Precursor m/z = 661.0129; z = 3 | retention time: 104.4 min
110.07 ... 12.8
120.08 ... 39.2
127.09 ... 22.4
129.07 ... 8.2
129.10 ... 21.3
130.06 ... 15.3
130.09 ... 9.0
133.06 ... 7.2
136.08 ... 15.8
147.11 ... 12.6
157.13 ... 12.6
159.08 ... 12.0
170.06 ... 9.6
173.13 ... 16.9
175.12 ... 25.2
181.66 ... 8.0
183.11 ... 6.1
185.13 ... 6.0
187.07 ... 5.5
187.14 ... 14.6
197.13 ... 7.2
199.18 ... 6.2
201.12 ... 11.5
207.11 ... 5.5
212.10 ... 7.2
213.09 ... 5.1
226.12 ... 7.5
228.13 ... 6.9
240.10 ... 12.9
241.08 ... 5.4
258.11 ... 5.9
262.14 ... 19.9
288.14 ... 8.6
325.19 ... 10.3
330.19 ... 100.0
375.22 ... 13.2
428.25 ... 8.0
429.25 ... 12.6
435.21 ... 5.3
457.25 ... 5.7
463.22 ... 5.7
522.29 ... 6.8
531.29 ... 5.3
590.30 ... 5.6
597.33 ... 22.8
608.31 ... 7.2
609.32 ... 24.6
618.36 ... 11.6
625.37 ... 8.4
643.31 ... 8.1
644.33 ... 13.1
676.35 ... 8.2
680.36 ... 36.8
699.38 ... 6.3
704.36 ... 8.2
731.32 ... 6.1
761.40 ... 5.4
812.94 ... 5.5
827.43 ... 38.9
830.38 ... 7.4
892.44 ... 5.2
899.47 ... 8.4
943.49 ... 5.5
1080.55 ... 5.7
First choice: ALTSSGLASLHLVHDW(+3.99)NR
Conf.: 0.35
Neutral mass: 1980.017 Da
Marked peaks: 110.07 (imm. H) | 157.13 (a2) | 175.12 (y1) | 185.13 (b2) | 676.35 (y11^2) | 731.32 (y5) | 761.40 (y13^2) | 830.38 (y6) | 943.49 (y7) | 1080.55 (y8)

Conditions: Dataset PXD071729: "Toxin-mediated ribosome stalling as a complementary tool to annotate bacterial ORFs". The specimen is from Mycobacterium tuberculosis H37Rv. The enzyme used for digestion was trypsin. MS instrument: Orbitrap Eclipse.